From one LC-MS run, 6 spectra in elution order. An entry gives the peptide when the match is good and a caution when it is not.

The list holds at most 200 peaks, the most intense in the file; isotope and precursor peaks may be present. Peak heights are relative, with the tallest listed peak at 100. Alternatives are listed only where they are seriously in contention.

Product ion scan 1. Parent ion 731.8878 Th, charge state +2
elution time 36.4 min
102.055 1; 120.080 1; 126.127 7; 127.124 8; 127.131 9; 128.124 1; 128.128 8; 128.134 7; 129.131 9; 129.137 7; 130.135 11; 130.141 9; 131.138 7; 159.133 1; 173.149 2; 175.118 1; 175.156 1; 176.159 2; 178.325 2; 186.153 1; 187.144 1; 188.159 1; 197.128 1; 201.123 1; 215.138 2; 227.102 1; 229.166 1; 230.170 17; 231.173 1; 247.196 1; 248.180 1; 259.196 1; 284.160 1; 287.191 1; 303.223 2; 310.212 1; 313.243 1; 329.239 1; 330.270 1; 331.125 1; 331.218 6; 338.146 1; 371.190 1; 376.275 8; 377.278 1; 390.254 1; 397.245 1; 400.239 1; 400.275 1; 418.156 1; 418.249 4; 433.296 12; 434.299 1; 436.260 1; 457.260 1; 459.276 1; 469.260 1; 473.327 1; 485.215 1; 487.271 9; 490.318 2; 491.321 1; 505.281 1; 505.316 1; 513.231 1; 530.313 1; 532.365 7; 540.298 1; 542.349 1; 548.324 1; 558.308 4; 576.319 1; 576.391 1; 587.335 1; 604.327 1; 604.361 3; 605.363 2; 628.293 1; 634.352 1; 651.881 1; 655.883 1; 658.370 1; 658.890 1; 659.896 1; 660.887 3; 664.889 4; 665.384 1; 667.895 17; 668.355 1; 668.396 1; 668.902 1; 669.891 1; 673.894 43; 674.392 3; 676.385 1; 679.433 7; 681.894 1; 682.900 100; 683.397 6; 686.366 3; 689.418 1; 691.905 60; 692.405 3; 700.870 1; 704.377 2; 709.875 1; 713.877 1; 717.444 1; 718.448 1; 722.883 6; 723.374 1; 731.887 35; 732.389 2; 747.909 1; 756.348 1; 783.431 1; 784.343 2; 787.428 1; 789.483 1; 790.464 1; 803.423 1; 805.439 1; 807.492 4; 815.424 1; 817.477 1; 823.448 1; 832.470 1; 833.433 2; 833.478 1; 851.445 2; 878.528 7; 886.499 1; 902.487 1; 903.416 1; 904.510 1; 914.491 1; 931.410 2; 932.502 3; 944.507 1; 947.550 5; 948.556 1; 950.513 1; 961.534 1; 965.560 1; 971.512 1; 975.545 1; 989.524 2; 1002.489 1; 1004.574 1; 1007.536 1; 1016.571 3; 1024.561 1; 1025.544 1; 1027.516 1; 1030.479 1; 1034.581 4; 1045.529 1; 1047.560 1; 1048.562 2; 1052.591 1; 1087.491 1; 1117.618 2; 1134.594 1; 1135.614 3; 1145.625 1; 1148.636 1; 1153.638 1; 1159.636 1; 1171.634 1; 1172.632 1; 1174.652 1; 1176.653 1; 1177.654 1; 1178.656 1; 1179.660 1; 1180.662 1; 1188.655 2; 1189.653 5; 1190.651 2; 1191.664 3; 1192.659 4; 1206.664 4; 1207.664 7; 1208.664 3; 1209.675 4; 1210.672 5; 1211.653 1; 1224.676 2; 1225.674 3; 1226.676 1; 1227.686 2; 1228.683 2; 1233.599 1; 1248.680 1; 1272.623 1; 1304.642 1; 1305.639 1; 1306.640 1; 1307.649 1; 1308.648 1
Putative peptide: [TMT6plex]-TSS[Phospho]AQFVGK[TMT6plex]
Confidence: 99%
Monoisotopic mass: 1461.7634 Da; Bonds covered: 8 of 8; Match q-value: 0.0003; From protein: Obscurin (Obscn, A2AAJ9); Protein positions: 3703-3711; Observed mass: 1461.761 Da
Peak annotations: 682.900 parent-H3PO4(2+), 731.887 parent(2+), 230.170 tag ion, 433.296 y(2), 130.135 reporter ion, 129.131 reporter ion, 127.131 reporter ion, 130.141 reporter ion, 487.271 b(3)-H3PO4, 376.275 y(1), 128.128 reporter ion, 127.124 reporter ion, 679.433 y(4), 126.127 reporter ion, 129.137 reporter ion, 128.134 reporter ion, 131.138 reporter ion, 532.365 y(3), 878.528 y(6), 683.397 parent-H3PO4(2+) isotope, 331.218 b(1), 722.883 parent-H2O(2+), 947.550 y(7)-H3PO4, 1034.581 y(8)-H3PO4, 418.249 b(2), 558.308 b(4)-H3PO4, 807.492 y(5), 932.502 b(7)-H3PO4, 686.366 b(5)-H3PO4, 303.223 a(1), 833.433 b(6)-H3PO4, 989.524 b(8)-H3PO4, 784.343 b(5), 931.410 b(6), 732.389 parent(2+) isotope, 1030.479 b(7), 377.278 y(1) isotope, 723.374 parent-NH3(2+), 790.464 y(5)-NH3, 390.254 a(2), 903.416 a(6), 400.239 b(2)-H2O, 756.348 a(5), 231.173 tag ion isotope, 120.080 immonium F, 1087.491 b(8), 1002.489 a(7), 128.124 reporter ion, 434.299 y(2) isotope, 1027.516 y(7)-H2O, 948.556 y(7)-H3PO4 isotope, 1045.529 y(7)

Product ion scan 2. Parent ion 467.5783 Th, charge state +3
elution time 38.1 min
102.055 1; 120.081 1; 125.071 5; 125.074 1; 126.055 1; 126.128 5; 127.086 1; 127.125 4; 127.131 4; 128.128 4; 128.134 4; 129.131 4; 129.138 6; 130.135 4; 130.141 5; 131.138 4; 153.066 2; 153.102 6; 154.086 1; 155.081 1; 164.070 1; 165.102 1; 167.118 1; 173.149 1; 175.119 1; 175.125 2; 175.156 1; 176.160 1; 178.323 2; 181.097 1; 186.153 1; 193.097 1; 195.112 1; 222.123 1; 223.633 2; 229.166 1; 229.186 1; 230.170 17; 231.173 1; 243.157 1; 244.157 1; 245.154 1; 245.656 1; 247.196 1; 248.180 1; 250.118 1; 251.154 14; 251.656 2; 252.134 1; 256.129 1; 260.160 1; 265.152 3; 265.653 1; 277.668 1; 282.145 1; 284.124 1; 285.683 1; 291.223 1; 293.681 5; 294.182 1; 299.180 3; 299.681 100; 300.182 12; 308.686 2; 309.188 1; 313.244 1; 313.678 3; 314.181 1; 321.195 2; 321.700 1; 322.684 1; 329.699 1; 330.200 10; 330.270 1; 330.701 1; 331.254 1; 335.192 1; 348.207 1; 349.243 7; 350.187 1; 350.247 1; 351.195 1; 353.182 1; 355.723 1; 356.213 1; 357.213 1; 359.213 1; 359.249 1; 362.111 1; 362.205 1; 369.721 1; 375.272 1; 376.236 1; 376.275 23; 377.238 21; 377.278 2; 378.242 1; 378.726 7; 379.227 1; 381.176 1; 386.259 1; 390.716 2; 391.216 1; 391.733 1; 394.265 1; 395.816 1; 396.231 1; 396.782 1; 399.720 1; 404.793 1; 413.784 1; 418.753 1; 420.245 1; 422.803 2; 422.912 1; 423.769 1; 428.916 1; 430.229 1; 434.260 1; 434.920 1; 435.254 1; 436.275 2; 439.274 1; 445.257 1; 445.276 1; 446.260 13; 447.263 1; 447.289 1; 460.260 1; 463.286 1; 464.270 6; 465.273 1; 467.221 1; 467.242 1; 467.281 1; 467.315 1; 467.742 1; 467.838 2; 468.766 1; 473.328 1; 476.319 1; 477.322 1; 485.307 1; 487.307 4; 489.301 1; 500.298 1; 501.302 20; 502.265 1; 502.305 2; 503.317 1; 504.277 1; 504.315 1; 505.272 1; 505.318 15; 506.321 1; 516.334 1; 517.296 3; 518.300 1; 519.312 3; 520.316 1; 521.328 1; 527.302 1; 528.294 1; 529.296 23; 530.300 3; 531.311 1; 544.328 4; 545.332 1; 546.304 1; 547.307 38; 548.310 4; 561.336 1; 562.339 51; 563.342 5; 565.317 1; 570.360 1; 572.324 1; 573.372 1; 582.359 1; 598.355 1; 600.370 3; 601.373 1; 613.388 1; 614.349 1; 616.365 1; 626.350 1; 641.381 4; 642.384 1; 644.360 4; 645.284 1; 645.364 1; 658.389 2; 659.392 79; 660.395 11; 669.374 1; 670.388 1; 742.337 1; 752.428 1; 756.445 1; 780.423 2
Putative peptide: [TMT6plex]-FST[Phospho]PPGEK[TMT6plex]
Confidence: 90%
Other candidates: [TMT6plex]-FS[Phospho]TPPGEK[TMT6plex] [5%]
Monoisotopic mass: 1399.7154 Da; Bonds covered: 7 of 7; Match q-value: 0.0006; Observed mass: 1399.713 Da
Peak annotations for the first candidate: 659.392 y(4), 562.339 y(3), 547.307 b(3)-H3PO4, 376.275 y(1), 377.238 b(1), 230.170 tag ion, 505.318 y(2), 446.260 b(2)-H2O, 660.395 y(4) isotope, 330.200 y(4)(2+), 349.243 a(1), 378.726 y(5)(2+), 464.270 b(2), 129.138 reporter ion, 130.141 reporter ion, 563.342 y(3) isotope, 126.128 reporter ion, 130.135 reporter ion, 128.128 reporter ion, 131.138 reporter ion, 129.131 reporter ion, 127.125 reporter ion, 641.381 y(4)-H2O, 644.360 b(4)-H3PO4, 127.131 reporter ion, 128.134 reporter ion, 544.328 y(3)-H2O, 548.310 b(3)-H3PO4 isotope, 487.307 y(2)-H2O, 436.275 a(2), 321.195 y(4)-H2O(2+), 377.278 y(1) isotope, 330.701 y(4)(2+) isotope, 742.337 b(4), 506.321 y(2) isotope, 155.081 PG internal, 284.124 PGE internal, 645.284 b(3), 434.920 parent-H3PO4(3+), 378.242 b(1) isotope, 369.721 y(5)-H2O(2+), 379.227 y(5)(2+) isotope, 447.263 b(2)-H2O isotope, 244.157 y(2)-H2O(2+), 102.055 immonium E, 231.173 tag ion isotope, 435.254 parent-H3PO4(3+) isotope, 167.118 PP-CO internal, 350.247 a(1) isotope, 252.134 PPG internal, 642.384 y(4)-H2O isotope, 359.249 y(1)-NH3, 381.176 PPGE internal, 465.273 b(2) isotope, 120.081 immonium F, 756.445 y(5), 127.086 PG-CO internal, 645.364 b(4)-H3PO4 isotope, 420.245 y(6)-H3PO4(2+), 545.332 y(3)-H2O isotope, 195.112 PP internal

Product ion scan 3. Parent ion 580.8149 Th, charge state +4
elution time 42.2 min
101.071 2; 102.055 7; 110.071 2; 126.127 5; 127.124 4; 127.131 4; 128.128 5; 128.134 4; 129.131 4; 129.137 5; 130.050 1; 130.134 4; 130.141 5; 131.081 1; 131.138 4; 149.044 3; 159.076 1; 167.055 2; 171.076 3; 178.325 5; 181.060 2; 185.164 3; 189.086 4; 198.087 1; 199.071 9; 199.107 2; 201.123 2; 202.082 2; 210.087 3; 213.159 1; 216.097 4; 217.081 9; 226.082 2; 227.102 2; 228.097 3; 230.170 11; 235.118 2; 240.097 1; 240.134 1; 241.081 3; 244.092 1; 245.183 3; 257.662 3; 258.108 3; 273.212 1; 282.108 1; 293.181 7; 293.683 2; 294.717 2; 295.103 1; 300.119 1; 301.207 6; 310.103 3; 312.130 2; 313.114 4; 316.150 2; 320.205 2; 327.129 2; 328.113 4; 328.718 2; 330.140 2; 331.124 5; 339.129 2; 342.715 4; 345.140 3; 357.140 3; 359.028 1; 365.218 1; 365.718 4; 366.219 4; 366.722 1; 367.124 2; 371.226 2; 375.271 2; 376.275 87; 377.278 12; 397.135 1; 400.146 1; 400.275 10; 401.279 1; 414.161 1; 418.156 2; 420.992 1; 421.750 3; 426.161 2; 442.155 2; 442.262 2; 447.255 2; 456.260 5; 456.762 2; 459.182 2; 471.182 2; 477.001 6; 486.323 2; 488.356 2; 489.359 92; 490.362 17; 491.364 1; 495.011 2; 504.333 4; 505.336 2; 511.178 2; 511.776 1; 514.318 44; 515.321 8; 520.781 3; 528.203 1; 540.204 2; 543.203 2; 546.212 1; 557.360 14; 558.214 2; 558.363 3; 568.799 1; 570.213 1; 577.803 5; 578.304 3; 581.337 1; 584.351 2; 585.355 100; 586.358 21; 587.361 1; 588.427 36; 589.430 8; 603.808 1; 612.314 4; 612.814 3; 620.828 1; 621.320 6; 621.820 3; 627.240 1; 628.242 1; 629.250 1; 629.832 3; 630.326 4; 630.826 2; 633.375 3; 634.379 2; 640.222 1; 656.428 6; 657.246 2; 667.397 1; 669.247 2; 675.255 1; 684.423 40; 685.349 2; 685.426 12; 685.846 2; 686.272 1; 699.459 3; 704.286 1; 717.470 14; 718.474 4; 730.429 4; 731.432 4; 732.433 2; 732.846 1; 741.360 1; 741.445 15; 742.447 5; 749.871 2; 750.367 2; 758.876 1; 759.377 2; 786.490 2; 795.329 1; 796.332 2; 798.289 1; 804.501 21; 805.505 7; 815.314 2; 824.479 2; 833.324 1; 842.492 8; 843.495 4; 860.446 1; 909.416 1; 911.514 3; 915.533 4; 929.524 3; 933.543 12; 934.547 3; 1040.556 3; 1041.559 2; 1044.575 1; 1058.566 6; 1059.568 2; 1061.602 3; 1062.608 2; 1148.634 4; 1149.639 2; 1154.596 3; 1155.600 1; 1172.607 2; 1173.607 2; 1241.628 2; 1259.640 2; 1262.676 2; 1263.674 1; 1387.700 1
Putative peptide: [TMT6plex]-AVNAVGTSENSQESEVIK[TMT6plex]
Confidence: 99%
Monoisotopic mass: 2319.2324 Da; Bonds covered: 17 of 17; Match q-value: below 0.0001; From protein: Myomesin 2 (Myom2, Q14BI5); Protein positions: 686-703; Observed mass: 2319.230 Da
Peak annotations: 585.355 b(4), 489.359 y(2), 376.275 y(1), 514.318 b(3), 684.423 b(5), 588.427 y(3), 804.501 y(5), 586.358 b(4) isotope, 490.362 y(2) isotope, 741.445 b(6), 557.360 a(4), 717.470 y(4), 933.543 y(6), 685.426 b(5) isotope, 377.278 y(1) isotope, 230.170 tag ion, 400.275 b(2), 217.081 SE internal, 199.071 SE-H2O internal, 589.430 y(3) isotope, 515.321 b(3) isotope, 842.492 b(7), 805.505 y(5) isotope, 102.055 immonium E, 301.207 b(1), 656.428 a(5), 1058.566 b(9), 742.447 b(6) isotope, 128.128 reporter ion, 129.137 reporter ion, 130.141 reporter ion, 126.127 reporter ion, 331.124 SEN internal, 127.124 reporter ion, 129.131 reporter ion, 1148.634 y(8), 718.474 y(4) isotope, 313.114 SEN-H2O internal, 128.134 reporter ion, 131.138 reporter ion, 915.533 y(6)-H2O, 127.131 reporter ion, 843.495 b(7) isotope, 189.086 TS internal, 216.097 SQ internal, 130.134 reporter ion, 1061.602 y(7), 258.108 QE internal, 934.547 y(6) isotope, 929.524 b(8), 171.076 TS-H2O internal, 245.183 y(2)(2+), 345.140 SQE internal, 1040.556 b(9)-H2O, 699.459 y(4)-H2O, 185.164 VI-CO internal, 911.514 b(8)-H2O, 558.363 a(4) isotope, 1154.596 b(10)-H2O, 202.082 NS internal, 1172.607 b(10), 459.182 ENSQ internal, 1149.639 y(8) isotope, 786.490 y(5)-H2O, 824.479 b(7)-H2O, 226.082 EN-H2O internal, 101.071 immonium Q, 486.323 a(3), 330.140 NSQ internal, 1259.640 b(11), 294.717 y(3)(2+), 1041.559 b(9)-H2O isotope, 1241.628 b(11)-H2O, 1059.568 b(9) isotope, 327.129 SQE-H2O internal, 1062.608 y(7) isotope, 1262.676 y(9), 1173.607 b(10) isotope, 316.150 SEV internal, 312.130 NSQ-H2O internal, 418.156 SENS internal, 667.397 b(5)-NH3, 401.279 b(2) isotope, 159.076 GT internal, 244.092 EN internal, 1044.575 y(7)-NH3, 273.212 a(1), 587.361 b(4) 2nd isotope, 213.159 VI internal, 1263.674 y(9) isotope, 198.087 SQ-H2O internal, 240.097 QE-H2O internal, 1387.700 b(12), 131.081 GT-CO internal, 491.364 y(2) 2nd isotope, 1155.600 b(10)-H2O isotope

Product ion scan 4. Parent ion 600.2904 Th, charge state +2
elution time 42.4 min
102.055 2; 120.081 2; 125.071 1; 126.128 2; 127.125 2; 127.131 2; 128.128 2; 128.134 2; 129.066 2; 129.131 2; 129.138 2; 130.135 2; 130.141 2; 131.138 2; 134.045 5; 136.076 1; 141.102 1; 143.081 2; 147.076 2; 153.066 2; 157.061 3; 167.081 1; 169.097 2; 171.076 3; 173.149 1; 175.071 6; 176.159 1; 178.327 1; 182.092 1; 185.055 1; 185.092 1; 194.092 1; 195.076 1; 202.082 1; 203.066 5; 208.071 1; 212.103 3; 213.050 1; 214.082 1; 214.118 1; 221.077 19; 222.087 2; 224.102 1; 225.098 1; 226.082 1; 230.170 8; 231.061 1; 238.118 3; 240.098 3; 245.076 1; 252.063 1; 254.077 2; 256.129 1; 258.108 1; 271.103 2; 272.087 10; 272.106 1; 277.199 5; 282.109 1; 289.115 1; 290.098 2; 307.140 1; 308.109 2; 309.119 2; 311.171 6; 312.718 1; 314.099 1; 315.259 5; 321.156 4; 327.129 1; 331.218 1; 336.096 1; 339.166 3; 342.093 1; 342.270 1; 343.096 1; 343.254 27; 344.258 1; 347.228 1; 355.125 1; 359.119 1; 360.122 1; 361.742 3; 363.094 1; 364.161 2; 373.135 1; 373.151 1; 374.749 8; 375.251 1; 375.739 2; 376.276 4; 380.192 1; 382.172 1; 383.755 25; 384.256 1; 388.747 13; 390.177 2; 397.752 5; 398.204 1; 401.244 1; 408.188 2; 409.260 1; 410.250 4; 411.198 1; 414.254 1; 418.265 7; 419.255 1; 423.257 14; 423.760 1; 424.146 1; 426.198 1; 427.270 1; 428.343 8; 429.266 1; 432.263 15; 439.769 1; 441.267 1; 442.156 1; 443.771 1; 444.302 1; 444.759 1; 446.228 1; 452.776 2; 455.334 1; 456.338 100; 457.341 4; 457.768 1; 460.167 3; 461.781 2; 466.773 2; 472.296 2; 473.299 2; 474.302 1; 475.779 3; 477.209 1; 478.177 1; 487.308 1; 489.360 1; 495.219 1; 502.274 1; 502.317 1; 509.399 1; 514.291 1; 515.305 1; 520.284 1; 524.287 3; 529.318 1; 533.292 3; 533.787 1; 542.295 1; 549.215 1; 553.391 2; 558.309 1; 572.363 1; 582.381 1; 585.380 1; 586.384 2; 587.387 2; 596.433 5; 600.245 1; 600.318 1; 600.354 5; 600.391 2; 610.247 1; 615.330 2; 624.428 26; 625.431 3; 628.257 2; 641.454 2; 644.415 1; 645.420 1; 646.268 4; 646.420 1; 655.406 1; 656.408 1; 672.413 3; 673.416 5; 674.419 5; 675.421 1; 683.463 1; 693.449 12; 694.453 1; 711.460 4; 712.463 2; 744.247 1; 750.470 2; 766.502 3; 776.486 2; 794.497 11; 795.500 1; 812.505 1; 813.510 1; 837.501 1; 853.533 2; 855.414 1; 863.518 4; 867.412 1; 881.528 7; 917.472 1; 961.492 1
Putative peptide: [TMT6plex]-LIPAS[Phospho]TSSD
Confidence: 40%
Other candidates: [TMT6plex]-LIPAST[Phospho]SSD [35%]; [TMT6plex]-LIPASTS[Phospho]SD [20%]
From protein: Myomesin 2 (Myom2, Q14BI5); Protein positions: 1455-1463; Observed mass: 1198.566 Da
Peak annotations for the first candidate: 456.338 b(2), 343.254 b(1), 624.428 b(4), 221.077 y(2), 693.449 b(5)-H3PO4, 794.497 b(6)-H3PO4, 428.343 a(2), 230.170 tag ion, 881.528 b(7)-H3PO4, 175.071 SS internal, 203.066 y(2)-H2O, 315.259 a(1), 134.045 y(1), 596.433 a(4), 646.268 y(7)-H3PO4, 457.341 b(2) isotope, 157.061 SS-H2O internal, 625.431 b(4) isotope, 131.138 reporter ion, 147.076 SS-CO internal, 128.128 reporter ion, 130.141 reporter ion, 290.098 y(3)-H2O, 129.138 reporter ion, 129.131 reporter ion, 169.097 PA internal, 128.134 reporter ion, 553.391 b(3), 127.125 reporter ion, 130.135 reporter ion, 127.131 reporter ion, 308.109 y(3), 126.128 reporter ion, 694.453 b(5)-H3PO4 isotope, 795.500 b(6)-H3PO4 isotope, 344.258 b(1) isotope, 744.247 y(7), 141.102 PA-CO internal, 549.215 y(6)-H3PO4, 336.096 PAS[Phospho] internal, 478.177 y(5)-H3PO4, 961.492 b(7)-H2O

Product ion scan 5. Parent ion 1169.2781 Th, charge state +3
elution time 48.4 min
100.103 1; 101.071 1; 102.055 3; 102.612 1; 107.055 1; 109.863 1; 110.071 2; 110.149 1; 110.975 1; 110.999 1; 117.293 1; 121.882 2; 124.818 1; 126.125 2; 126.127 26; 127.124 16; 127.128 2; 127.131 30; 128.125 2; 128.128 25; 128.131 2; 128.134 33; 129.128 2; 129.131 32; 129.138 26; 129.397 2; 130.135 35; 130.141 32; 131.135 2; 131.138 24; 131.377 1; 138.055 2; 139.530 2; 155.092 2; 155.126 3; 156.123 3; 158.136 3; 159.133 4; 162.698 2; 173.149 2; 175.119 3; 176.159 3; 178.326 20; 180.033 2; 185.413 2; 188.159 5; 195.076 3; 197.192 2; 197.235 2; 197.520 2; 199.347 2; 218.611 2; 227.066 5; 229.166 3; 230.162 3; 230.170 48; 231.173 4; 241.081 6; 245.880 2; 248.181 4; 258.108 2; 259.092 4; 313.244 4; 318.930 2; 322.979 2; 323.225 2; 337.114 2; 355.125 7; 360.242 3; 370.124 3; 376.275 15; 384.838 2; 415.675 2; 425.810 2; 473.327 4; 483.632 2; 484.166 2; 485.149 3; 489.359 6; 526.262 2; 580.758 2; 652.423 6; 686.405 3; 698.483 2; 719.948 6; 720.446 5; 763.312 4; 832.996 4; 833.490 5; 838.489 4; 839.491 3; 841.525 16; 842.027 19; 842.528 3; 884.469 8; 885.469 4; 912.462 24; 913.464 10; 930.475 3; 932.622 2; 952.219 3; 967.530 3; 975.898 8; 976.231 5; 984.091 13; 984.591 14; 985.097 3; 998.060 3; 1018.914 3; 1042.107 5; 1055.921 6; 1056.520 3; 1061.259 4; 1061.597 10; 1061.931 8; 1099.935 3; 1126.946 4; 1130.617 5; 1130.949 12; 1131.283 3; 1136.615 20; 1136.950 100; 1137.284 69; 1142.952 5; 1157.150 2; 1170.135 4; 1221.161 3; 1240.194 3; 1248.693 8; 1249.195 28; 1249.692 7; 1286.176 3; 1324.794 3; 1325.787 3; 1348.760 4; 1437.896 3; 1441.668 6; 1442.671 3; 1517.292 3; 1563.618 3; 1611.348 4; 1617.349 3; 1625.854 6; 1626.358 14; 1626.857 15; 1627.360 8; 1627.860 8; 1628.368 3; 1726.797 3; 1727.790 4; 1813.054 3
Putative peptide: [Acetyl]-S[Phospho]DQEAK[TMT6plex]PSTEDLGDK[TMT6plex]K[TMT6plex]EGEYIK[TMT6plex]
Confidence: 95%
Monoisotopic mass: 3504.8048 Da; Bonds covered: 10 of 21; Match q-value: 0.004; Observed mass: 3504.812 Da
Peak annotations: 230.170 tag ion, 130.135 reporter ion, 128.134 reporter ion, 130.141 reporter ion, 129.131 reporter ion, 127.131 reporter ion, 126.127 reporter ion, 129.138 reporter ion, 128.128 reporter ion, 912.462 b(6)-H3PO4, 131.138 reporter ion, 1136.615 parent-H3PO4(3+), 842.027 y(8)(2+) isotope, 841.525 y(8)(2+), 127.124 reporter ion, 376.275 y(1), 984.591 y(11)(2+) isotope, 984.091 y(11)(2+), 913.464 b(6)-H3PO4 isotope, 1061.597 y(20)(3+) isotope, 1248.693 y(16)(2+), 1061.931 y(20)(3+) 2nd isotope, 355.125 b(3)-H3PO4, 652.423 y(3), 1441.668 b(11)-H3PO4, 489.359 y(2), 227.066 b(2)-H3PO4, 1727.790 b(14)-H3PO4 isotope, 1061.259 y(20)(3+), 838.489 y(5), 231.173 tag ion isotope, 102.055 immonium E, 1726.797 b(14)-H3PO4, 985.097 y(11)(2+) 2nd isotope, 842.528 y(8)(2+) 2nd isotope, 1325.787 y(7) isotope, 1442.671 b(11)-H3PO4 isotope, 1221.161 b(16)-H3PO4(2+), 1324.794 y(7), 967.530 y(6), 686.405 QEAK[TMT6plex] internal, 839.491 y(5) isotope, 128.131 reporter ion, 127.128 reporter ion, 484.166 b(4)-H3PO4, 128.125 reporter ion, 126.125 reporter ion, 129.128 reporter ion, 131.135 reporter ion, 101.071 immonium Q

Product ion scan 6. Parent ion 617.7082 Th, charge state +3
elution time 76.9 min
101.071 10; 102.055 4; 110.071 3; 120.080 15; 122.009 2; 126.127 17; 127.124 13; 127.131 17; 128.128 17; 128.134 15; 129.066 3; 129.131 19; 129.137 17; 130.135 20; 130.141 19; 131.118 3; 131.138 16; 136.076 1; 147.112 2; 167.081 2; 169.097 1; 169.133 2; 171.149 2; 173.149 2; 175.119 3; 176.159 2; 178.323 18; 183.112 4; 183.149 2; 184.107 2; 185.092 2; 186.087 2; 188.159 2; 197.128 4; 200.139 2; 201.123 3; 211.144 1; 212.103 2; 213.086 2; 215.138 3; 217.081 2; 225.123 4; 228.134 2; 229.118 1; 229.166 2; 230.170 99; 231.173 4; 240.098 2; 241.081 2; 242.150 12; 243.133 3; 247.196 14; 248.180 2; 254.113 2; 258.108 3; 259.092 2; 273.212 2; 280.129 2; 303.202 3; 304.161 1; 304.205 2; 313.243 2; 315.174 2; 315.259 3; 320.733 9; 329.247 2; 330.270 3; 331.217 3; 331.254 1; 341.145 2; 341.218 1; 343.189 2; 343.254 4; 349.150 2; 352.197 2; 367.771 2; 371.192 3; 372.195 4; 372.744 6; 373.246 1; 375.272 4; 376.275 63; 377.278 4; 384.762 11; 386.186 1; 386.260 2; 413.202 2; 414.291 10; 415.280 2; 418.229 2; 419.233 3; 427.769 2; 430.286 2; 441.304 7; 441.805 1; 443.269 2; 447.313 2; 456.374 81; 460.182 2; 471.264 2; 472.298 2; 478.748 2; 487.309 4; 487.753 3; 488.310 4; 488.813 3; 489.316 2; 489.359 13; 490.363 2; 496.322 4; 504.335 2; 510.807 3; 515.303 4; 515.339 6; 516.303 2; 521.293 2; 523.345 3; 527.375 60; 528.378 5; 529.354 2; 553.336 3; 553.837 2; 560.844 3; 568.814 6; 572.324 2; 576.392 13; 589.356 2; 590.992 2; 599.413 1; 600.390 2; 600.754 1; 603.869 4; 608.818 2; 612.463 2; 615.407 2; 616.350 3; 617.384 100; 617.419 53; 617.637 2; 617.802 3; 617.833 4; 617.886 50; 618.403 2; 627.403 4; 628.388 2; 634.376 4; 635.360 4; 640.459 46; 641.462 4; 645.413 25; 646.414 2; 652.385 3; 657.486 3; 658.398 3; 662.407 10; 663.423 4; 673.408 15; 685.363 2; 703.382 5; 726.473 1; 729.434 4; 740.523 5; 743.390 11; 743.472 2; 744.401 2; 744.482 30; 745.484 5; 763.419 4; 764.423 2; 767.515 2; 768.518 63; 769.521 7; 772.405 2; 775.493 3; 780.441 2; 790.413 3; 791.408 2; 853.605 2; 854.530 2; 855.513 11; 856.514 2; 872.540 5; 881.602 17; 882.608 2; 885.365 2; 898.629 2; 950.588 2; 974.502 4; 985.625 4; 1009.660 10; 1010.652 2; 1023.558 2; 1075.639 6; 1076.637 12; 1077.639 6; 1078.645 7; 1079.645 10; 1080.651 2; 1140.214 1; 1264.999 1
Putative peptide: [TMT6plex]-LALIQLQVS[Phospho]SIK[TMT6plex]
Confidence: 99%
Monoisotopic mass: 1850.1048 Da; Bonds covered: 11 of 11; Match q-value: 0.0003; From protein: Omega-amidase NIT2 (Nit2, Q9JHW2); Protein positions: 6-17; Observed mass: 1850.103 Da
Peak annotations: 230.170 tag ion, 768.518 b(5), 376.275 y(1), 527.375 b(3), 640.459 b(4), 744.482 y(5)-H3PO4, 645.413 y(4)-H3PO4, 130.135 reporter ion, 129.131 reporter ion, 130.141 reporter ion, 129.137 reporter ion, 128.128 reporter ion, 127.131 reporter ion, 126.127 reporter ion, 881.602 b(6), 131.138 reporter ion, 128.134 reporter ion, 489.359 y(2), 127.124 reporter ion, 576.392 y(3), 242.150 IQ internal, 743.390 y(4), 414.291 b(2), 101.071 immonium Q, 1009.660 b(7), 769.521 b(5) isotope, 372.744 y(5)-H3PO4(2+), 745.484 y(5)-H3PO4 isotope, 872.540 y(6)-H3PO4, 740.523 a(5), 528.378 b(3) isotope, 377.278 y(1) isotope, 372.195 y(4)(2+), 641.462 b(4) isotope, 231.173 tag ion isotope, 985.625 y(7)-H3PO4, 343.254 b(1), 183.112 SI-H2O internal, 315.259 a(1), 201.123 SI internal, 853.605 a(6), 882.608 b(6) isotope, 612.463 a(4), 228.134 QV internal, 200.139 QV-CO internal, 490.363 y(2) isotope, 646.414 y(4)-H3PO4 isotope, 341.218 LQV internal, 373.246 y(5)-H3PO4(2+) isotope

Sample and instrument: Sampled organism(s): Mus musculus. Sample conditions: strain: C57BL/6J; material: quadriceps muscle; extract: TiO2 phosphopeptide enrichment (acetyl-lysine flow-through); sex: female; mixed groups: young, aged, aged + Corylin, pooled reference. The protease used was trypsin. Instrument of acquisition: Orbitrap Fusion Lumos.